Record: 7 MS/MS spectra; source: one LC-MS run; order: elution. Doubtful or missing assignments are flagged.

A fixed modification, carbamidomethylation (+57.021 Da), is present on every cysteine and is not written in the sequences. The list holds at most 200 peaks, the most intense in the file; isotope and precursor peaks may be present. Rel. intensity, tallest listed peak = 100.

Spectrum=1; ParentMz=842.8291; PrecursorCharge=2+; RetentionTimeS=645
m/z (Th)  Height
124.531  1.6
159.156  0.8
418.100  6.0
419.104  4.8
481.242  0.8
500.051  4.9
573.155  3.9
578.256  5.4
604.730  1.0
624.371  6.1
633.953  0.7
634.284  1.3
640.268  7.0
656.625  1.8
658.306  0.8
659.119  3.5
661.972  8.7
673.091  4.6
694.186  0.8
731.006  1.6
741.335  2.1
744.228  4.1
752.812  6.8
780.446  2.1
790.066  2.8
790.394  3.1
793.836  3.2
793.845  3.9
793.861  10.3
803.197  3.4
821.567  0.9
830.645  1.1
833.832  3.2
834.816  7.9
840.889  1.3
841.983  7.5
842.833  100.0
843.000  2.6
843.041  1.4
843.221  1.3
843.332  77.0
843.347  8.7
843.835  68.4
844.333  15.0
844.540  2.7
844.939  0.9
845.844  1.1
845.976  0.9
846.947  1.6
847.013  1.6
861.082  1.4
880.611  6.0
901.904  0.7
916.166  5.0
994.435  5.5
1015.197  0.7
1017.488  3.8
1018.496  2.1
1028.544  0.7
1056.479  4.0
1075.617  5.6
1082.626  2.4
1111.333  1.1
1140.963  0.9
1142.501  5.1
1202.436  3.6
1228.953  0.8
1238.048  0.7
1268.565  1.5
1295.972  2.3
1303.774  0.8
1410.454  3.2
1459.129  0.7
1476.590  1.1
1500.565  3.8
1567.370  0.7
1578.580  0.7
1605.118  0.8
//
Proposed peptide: SY[Phospho]SPDGKES[Phospho]PSDKK [very weak]; alternatively S[Phospho]YSPDGKES[Phospho]PSDKK [very weak]; alternatively S[Phospho]Y[Phospho]SPDGKESPSDKK [very weak]; alternatively S[Phospho]YS[Phospho]PDGKESPSDKK [very weak]
Localization is not certain.
Peak assignments (best match): 418.100 b3; 634.284 y11++; 793.836 prec-H3PO4++; 833.832 prec-H2O++; 842.833 prec++; 1111.333 b9; 1410.454 b12

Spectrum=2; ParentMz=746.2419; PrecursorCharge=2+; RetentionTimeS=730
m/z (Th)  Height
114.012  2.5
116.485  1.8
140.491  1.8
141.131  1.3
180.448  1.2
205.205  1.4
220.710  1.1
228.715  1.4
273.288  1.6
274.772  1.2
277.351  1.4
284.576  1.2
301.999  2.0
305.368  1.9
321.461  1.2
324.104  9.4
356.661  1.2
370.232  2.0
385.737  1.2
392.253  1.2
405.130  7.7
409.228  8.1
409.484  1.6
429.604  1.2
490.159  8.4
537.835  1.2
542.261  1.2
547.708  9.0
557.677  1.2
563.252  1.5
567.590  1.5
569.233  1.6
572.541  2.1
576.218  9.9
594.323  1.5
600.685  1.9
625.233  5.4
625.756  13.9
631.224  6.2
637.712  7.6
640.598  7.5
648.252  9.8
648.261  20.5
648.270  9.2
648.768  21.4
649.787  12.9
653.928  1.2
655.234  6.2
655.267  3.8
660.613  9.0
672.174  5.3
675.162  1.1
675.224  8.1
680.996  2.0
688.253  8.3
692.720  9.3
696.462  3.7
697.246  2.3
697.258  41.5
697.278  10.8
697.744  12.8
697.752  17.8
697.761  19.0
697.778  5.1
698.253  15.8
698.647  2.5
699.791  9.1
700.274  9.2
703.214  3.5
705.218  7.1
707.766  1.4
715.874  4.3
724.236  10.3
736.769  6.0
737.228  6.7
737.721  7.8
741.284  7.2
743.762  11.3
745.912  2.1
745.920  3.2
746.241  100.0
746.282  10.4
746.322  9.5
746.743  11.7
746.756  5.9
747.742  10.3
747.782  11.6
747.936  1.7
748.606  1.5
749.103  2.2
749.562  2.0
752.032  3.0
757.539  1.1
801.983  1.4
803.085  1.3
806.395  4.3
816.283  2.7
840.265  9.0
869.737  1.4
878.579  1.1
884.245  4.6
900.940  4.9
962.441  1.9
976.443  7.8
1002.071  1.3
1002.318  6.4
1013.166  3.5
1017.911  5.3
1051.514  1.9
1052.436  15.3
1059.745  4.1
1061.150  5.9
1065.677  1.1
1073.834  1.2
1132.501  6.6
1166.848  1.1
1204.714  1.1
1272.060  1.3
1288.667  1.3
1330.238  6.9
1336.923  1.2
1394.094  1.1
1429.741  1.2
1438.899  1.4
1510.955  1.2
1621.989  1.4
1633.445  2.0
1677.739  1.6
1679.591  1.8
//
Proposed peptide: DQDMYS[Phospho]DKS[Phospho]DK [weak]; alternatively DQDMY[Phospho]SDKS[Phospho]DK [very weak]
Localization is not certain.
Peak assignments (best match): 490.159 b4; 655.234 y5-NH3; 697.258 prec-H3PO4++; 737.228 prec-H2O++; 737.721 prec-NH3++; 741.284 y6-H3PO4; 746.241 prec++; 746.743 prec++ isotope; 1002.318 y7

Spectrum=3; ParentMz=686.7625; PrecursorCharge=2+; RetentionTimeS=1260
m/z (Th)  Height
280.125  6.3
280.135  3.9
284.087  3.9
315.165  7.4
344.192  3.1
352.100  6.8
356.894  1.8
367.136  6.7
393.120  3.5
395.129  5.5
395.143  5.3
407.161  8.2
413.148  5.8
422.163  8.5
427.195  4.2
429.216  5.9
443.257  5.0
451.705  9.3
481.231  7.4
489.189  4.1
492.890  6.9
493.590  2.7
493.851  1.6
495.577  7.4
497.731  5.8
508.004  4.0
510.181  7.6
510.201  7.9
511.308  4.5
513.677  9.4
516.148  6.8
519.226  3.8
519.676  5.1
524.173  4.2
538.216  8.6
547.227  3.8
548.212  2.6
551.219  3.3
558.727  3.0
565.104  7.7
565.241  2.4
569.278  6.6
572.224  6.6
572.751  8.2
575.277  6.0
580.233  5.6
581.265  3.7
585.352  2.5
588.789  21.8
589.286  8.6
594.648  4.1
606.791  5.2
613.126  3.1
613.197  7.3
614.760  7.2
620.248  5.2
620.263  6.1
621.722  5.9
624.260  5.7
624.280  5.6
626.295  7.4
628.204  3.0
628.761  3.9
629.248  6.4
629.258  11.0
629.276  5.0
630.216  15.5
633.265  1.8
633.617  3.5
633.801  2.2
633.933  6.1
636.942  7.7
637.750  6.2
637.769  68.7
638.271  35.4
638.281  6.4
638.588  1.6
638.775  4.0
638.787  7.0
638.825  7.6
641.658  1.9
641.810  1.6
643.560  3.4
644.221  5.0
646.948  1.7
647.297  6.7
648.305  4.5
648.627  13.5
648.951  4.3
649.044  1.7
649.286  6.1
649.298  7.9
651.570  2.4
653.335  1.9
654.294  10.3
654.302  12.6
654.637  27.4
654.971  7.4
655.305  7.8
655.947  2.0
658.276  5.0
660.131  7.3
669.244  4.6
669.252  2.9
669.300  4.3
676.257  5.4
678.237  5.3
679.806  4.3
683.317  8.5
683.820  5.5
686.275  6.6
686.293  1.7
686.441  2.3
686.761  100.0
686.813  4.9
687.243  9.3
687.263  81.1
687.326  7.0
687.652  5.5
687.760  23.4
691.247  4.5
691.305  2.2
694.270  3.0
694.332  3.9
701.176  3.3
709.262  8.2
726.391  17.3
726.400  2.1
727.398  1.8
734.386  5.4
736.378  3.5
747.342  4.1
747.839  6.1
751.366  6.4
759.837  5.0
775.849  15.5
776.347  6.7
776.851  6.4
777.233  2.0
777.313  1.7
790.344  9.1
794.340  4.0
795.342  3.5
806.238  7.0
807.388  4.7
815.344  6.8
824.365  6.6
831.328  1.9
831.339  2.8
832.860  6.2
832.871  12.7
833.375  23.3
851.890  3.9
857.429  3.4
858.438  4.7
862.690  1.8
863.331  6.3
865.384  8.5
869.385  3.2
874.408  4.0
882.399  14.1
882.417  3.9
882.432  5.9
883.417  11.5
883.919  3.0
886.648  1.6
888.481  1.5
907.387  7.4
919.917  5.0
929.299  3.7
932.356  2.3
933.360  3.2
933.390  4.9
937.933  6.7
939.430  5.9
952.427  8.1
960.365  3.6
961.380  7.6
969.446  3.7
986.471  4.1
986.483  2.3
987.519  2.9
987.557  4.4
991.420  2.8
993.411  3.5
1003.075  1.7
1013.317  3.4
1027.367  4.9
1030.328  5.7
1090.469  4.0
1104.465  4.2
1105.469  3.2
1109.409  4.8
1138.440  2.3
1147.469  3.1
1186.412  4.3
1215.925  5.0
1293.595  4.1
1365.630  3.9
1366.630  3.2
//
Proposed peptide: WRS[Phospho]PS[Phospho]HENSI [moderate]; alternatively WRS[Phospho]PSHENS[Phospho]I [very weak]
Localization is not certain.
Source protein: Telomere-associated protein RIF1 (RIF1, Q5UIP0)
Species: Homo sapiens
Peak assignments (best match): 315.165 y3-H2O; 407.161 b6-H3PO4++; 510.181 b3; 572.224 b9-H3PO4++; 581.265 y5-H2O; 637.769 prec-H3PO4++; 638.271 prec-H3PO4++ isotope; 638.775 prec-H3PO4++ 2nd isotope; 676.257 b5-H3PO4; 678.237 prec-NH3++; 686.761 prec++; 687.263 prec++ isotope; 687.760 prec++ 2nd isotope; 863.331 y7; 932.356 y8-H3PO4; 1013.317 y8-NH3; 1030.328 y8; 1186.412 y9

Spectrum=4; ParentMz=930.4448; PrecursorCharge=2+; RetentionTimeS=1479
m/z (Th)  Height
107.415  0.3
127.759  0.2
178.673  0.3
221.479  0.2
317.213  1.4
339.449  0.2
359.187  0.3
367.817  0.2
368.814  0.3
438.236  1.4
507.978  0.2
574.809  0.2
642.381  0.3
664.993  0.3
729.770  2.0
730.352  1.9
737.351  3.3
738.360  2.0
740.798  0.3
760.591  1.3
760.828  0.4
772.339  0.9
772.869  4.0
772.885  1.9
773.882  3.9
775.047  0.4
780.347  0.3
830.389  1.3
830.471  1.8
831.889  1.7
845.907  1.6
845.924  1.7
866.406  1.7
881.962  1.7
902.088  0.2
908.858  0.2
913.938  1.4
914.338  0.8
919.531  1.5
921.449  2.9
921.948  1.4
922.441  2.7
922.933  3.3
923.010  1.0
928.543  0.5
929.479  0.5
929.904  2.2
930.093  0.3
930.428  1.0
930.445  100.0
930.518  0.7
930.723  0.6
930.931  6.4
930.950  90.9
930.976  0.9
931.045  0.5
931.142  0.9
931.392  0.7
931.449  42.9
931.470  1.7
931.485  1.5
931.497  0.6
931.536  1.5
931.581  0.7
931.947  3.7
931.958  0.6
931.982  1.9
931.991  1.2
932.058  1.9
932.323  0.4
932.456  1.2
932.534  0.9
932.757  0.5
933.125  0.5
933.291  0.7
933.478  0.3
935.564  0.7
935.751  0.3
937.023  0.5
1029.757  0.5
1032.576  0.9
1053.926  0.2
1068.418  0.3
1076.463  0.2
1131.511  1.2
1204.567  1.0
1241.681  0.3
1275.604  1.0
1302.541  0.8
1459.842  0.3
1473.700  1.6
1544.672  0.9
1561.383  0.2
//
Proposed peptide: VTDAPTY[Phospho]TTRDELVAK [strong]
Mods: phosphorylation on Y7
Source protein: CDKN2A-interacting protein (CDKN2AIP, Q9NXV6)
Species: Homo sapiens
Order not fixed by the main ion series: V1-T2, P5-T6, R10-L13, V14-K16
Peak assignments: 317.213 y3; 737.351 y12++; 772.339 b13++; 772.869 y13++; 830.389 y14++; 830.471 y7; 921.449 prec-H2O++; 921.948 prec-H2O++ isotope; 930.445 prec++; 1032.576 y9; 1275.604 y10; 1473.700 y12

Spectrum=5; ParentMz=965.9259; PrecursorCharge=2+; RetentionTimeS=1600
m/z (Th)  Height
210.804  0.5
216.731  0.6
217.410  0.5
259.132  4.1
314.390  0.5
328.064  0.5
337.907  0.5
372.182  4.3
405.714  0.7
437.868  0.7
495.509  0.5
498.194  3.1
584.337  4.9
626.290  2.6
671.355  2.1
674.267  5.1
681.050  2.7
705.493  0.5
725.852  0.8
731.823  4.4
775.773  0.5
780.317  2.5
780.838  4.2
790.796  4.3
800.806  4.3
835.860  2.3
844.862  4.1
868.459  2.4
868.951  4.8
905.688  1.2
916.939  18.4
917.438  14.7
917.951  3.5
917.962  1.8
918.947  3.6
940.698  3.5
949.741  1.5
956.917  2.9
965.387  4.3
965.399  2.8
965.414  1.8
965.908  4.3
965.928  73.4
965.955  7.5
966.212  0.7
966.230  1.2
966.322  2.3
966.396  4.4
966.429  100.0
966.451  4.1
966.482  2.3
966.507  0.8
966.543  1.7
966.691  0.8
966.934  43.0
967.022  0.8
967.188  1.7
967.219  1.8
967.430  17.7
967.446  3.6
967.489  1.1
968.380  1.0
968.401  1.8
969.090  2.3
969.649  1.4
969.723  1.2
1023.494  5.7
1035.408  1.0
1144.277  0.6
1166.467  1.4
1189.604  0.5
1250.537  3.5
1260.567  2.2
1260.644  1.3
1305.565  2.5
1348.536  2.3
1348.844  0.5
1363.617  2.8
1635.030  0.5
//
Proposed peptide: IEEVLSPEGS[Phospho]PSKSPS[Phospho]K [very weak]; alternatively IEEVLSPEGS[Phospho]PSKS[Phospho]PSK [very weak]; alternatively IEEVLSPEGSPSKS[Phospho]PS[Phospho]K [very weak]; alternatively IEEVLSPEGSPS[Phospho]KSPS[Phospho]K [very weak]
Localization is not certain.
Peak assignments (best match): 372.182 b3; 498.194 y4; 584.337 b5; 626.290 y5; 671.355 b6; 674.267 y12++; 835.860 y15-H2O++; 844.862 y15++; 916.939 prec-H3PO4++; 917.438 prec-H3PO4++ isotope; 956.917 prec-H2O++; 965.928 prec++; 1023.494 b10-H3PO4; 1305.565 b12

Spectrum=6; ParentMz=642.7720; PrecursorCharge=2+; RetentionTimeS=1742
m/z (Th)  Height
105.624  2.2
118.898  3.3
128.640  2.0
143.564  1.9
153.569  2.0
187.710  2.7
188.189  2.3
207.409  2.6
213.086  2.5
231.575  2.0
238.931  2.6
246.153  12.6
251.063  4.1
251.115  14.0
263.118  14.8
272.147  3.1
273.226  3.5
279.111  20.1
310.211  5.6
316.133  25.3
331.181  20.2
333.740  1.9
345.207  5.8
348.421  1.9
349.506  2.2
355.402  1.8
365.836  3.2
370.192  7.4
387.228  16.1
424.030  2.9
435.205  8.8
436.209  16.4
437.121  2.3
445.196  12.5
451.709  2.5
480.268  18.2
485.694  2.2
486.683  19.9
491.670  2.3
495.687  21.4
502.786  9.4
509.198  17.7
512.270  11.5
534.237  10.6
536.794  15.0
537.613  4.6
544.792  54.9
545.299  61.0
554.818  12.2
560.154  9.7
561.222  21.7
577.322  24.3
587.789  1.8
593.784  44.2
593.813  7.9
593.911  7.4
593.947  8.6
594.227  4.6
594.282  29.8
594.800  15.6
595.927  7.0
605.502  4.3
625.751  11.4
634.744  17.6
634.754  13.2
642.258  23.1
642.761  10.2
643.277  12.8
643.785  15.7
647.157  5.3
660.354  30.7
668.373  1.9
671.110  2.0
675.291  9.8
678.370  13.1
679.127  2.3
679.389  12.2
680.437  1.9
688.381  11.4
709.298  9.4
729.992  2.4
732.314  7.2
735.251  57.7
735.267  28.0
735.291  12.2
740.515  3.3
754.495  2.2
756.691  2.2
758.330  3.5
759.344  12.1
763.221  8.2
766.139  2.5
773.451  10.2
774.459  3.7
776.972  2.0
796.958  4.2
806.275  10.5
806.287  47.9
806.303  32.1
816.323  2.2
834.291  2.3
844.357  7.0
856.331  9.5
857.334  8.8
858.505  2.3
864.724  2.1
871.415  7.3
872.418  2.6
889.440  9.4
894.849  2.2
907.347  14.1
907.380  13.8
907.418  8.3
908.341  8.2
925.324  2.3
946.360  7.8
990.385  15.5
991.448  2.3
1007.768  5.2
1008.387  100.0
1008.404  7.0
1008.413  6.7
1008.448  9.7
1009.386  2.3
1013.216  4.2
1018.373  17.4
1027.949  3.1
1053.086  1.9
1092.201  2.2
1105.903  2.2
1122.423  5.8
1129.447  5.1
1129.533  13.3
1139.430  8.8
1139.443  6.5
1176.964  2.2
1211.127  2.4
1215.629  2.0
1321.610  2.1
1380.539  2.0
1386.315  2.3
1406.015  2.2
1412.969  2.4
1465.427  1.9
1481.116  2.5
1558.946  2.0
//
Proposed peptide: DS[Phospho]LITPHVS[Phospho]R [strong]; alternatively DSLIT[Phospho]PHVS[Phospho]R [very weak]
Localization is not certain.
Mods: phosphorylation on S2 and phosphorylation on S9
Order not fixed by the main ion series: D1-L3, P6-H7, V8-R10
Peak assignments (best match): 436.209 y7-H2O++; 480.268 y4-H3PO4; 509.198 b4; 512.270 b5-H3PO4; 561.222 y4-NH3; 577.322 y5-H3PO4; 593.784 prec-H3PO4++; 675.291 y5; 678.370 y6-H3PO4; 758.330 y6-H2O; 844.357 b7; 871.415 y7-H2O; 872.418 y7-H2O isotope; 889.440 y7

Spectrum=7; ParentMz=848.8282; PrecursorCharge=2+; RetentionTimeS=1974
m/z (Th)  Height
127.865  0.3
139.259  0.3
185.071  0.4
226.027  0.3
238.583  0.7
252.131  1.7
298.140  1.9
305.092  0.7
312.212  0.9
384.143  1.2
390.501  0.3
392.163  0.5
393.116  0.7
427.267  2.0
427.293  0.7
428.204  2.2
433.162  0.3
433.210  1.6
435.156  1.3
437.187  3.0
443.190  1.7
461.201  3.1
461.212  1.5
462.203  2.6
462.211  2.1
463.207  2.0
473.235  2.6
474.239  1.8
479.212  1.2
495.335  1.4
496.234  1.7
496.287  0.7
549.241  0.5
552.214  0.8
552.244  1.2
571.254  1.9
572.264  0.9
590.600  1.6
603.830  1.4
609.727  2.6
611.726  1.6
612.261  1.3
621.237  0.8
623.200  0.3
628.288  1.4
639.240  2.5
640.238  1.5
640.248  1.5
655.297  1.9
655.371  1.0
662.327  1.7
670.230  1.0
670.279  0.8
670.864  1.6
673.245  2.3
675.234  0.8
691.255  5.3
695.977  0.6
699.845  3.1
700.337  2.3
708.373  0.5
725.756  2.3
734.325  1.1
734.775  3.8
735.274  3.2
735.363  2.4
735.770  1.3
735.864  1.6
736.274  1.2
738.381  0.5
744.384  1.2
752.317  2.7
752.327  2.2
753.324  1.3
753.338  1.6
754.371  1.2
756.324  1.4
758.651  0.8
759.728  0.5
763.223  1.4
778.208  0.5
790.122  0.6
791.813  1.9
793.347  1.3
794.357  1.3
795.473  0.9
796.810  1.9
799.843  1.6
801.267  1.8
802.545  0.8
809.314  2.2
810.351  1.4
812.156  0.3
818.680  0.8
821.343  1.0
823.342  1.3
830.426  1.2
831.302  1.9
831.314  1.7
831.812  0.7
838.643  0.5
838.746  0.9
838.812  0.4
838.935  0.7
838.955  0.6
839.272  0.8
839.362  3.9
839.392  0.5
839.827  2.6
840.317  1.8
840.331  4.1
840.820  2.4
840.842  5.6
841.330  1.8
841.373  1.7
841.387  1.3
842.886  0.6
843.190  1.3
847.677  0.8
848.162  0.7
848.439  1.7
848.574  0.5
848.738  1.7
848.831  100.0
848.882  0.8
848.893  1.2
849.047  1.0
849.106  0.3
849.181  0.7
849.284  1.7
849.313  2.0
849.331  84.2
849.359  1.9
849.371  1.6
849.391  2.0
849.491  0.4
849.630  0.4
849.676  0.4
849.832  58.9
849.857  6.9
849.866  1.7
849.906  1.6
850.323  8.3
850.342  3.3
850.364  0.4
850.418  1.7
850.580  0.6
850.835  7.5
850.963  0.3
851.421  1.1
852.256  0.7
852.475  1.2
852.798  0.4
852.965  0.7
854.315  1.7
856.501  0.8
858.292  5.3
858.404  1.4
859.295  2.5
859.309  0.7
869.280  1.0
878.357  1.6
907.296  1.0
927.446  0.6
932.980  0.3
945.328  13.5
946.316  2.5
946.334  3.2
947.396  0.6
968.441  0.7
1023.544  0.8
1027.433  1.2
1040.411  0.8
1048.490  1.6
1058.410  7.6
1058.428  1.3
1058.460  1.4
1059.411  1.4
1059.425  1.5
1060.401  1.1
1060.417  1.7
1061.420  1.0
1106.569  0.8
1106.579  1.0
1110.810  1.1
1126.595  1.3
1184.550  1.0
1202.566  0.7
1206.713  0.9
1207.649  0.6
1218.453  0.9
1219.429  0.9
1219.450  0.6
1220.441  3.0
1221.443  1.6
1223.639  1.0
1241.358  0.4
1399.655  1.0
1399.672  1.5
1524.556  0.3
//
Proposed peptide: DLSYCLSGMY[Phospho]DHR [very strong]
Mods: phosphorylation on Y10
Source protein: Heterogeneous nuclear ribonucleoprotein F (HNRNPF, P52597)
Species: Homo sapiens
Order not fixed by the main ion series: D1-L2, Y10-R13
Peak assignments: 298.140 b3-H2O; 437.187 int. YCL; 461.201 b4-H2O; 479.212 b4; 609.727 y9++; 621.237 b5-H2O; 639.240 b5; 640.238 b5 isotope; 640.248 b5 isotope; 670.230 y4; 691.255 y10++; 725.756 y11-H2O++; 734.325 b6-H2O; 734.775 y11++; 735.274 y11++ isotope; 735.770 y11++ 2nd isotope; 736.274 y11++ 3rd isotope; 752.327 b6; 753.324 b6 isotope; 799.843 prec-H3PO4++; 801.267 y5; 821.343 b7-H2O; 839.362 b7; 839.827 prec-H2O++; 840.317 prec-NH3++; 840.331 prec-H2O++ isotope; 840.820 prec-NH3++ isotope; 848.831 prec++; 858.292 y6; 859.295 y6 isotope; 878.357 b8-H2O; 945.328 y7; 946.334 y7 isotope; 1027.433 b9; 1040.411 y8-H2O; 1058.410 y8; 1059.411 y8 isotope; 1060.417 y8 2nd isotope; 1061.420 y8 3rd isotope; 1218.453 y9; 1219.450 y9 isotope

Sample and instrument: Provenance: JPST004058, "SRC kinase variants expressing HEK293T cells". Sample from Homo sapiens. Sample details: strain: HEK293T; material: cell lysate; extract: TiO2 phosphopeptide enrichment. The protease used was trypsin.